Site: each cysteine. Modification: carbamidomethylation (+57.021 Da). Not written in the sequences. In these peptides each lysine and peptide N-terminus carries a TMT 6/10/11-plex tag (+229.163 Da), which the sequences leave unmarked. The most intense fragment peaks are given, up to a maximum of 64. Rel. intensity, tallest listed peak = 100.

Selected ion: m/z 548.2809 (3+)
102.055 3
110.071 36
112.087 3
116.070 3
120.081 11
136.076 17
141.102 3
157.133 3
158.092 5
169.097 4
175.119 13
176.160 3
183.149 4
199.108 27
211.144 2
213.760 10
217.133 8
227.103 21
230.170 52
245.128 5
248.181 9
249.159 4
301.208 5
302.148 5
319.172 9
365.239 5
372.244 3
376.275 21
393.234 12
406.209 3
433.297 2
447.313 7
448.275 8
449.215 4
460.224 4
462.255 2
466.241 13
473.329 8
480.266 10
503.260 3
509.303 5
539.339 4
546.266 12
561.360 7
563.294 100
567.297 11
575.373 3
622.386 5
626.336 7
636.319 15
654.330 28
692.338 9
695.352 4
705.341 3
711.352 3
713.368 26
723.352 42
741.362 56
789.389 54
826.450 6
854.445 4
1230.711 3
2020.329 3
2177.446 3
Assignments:
ion	m/z
y1+ +R	175.12
y3+ +GS	319.17
y4+ +F	466.24
y5+ +P	563.29
y6+ +E	692.34
y7+ +P	789.39
b1+ +Y	393.23
b2+ +S	480.27
b3+ +S	567.30
b4+ +S	654.33
b5+ +S	741.36
b6+ +I	854.45
y1-NH3+	158.09
y3-NH3+	302.15
y4-NH3+	449.22
y5-NH3+	546.27
b2-H2O+	462.26
b4-H2O+	636.32
b5-H2O+	723.35
a1+	365.24
a4+	626.34
a5+	713.37
a6+	826.45
int IP-CO	183.15
int PE-CO	199.11
int IP	211.14
int PF-CO	217.13
int PE	227.10
int PF	245.13
E immonium	102.06
R-NH3 immonium	112.09
F immonium	120.08
Y immonium	136.08
tag ion	230.17
First choice: YSSSSIPEPFGSR (near certain, 99%)
Modifications: only the fixed ones; Elemental formula: C70[13C]4H112N17[15N]O24; Calculated mass: 1641.8201 Da; Precursor mass error: +0.4 ppm; Matched intensity: 77%; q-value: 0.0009; From protein: RelA-associated inhibitor (PPP1R13L, Q8WUF5); Residues: 70-82; Precursor neutral mass: 1641.821 Da

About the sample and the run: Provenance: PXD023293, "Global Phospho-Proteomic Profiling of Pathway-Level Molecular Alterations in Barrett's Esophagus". Derived from Homo sapiens. Experimental condition: material: esophageal biopsy; multiplexed: Barrett's esophagus, paired adjacent normal and non-Barrett's control biopsies. Enzyme used for proteolysis: trypsin. Data acquired on Q Exactive HF-X. The software merged each recognised isotope cluster into one peak at charge 1.